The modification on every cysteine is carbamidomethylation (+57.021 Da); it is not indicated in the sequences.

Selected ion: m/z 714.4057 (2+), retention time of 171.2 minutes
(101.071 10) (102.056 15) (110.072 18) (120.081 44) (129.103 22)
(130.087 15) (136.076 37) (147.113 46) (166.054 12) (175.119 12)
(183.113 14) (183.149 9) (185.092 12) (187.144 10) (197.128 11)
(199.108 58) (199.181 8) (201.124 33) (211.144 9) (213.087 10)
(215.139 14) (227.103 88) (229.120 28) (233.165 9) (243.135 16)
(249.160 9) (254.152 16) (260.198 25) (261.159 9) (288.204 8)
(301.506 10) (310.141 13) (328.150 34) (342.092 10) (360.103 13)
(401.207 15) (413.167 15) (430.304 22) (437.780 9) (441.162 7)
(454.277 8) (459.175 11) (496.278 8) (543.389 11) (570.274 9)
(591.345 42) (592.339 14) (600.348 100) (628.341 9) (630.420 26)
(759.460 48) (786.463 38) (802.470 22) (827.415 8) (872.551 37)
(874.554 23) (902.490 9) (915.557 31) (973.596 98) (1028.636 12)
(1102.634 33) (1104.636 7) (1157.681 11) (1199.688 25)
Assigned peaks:
102.06: immonium E
129.10: y1-18
130.09: y1-17
147.11: y1
185.09: DP-28 internal
187.14: TL-28 internal
197.13: TL-18 internal
199.11: PE-28 internal
201.12: a2
213.09: DP internal
215.14: TL internal
227.10: PE internal
229.12: b2
243.14: LE internal
260.20: y2
310.14: PET-18 internal
328.15: PET internal
430.30: y4
543.39: y5
591.35: y11-18^2
600.35: y11^2
630.42: y6
759.46: y7
872.55: y8
973.60: y9
1102.63: y10
1199.69: y11
Sequence: LDPETLESLGLIK
Confidence in the match: near certain, 99%
Modifications: none; Formula: C64H110N14O22; Matched intensity: 63%; Cleavages seen: 10 of 12; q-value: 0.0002; Neutral mass: 1426.797 Da; Stretches of unproven order: L1-D2, G10-L11

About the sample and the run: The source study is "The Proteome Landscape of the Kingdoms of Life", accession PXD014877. Experimental condition: organism: Gallus gallus; fraction: high-pH fraction 7. The enzyme used for digestion was trypsin. Instrument = Q Exactive; fragmentation = HCD.